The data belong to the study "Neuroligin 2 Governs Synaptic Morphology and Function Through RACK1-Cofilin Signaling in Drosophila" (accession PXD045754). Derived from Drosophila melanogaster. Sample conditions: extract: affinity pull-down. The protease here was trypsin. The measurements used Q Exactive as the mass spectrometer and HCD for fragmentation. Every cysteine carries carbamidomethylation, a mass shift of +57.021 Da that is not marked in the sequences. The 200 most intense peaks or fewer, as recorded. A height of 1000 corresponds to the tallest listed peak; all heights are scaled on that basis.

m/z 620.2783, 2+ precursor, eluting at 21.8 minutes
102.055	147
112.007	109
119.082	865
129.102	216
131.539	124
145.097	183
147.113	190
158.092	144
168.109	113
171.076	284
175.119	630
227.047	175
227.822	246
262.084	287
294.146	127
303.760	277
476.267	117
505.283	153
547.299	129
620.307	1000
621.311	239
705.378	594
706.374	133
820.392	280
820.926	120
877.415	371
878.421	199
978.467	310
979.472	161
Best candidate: TCTGDGTAMVAR (confident, 99%)
Modifications: only the fixed ones; Molecular formula: C47H82N16O19S2; Share of listed intensity explained: 41%; Cleavages seen: 7 of 11; Source protein: Succinate dehydrogenase [ubiquinone] flavoprotein subunit, mitochondrial (SdhA, Q94523); Taxon: Drosophila melanogaster; Neutral mass: 1238.542 Da; Cleavage: one end was not made by the enzyme
Fragment assignments: 175.12 = y_1, 476.27 = y_4, 547.30 = y_5, 705.38 = y_7, 820.39 = y_8, 877.42 = y_9, 978.47 = y_10, 262.08 = b_2, 158.09 = y_1-NH3, 878.42 = y_9 isotope, 979.47 = y_10 isotope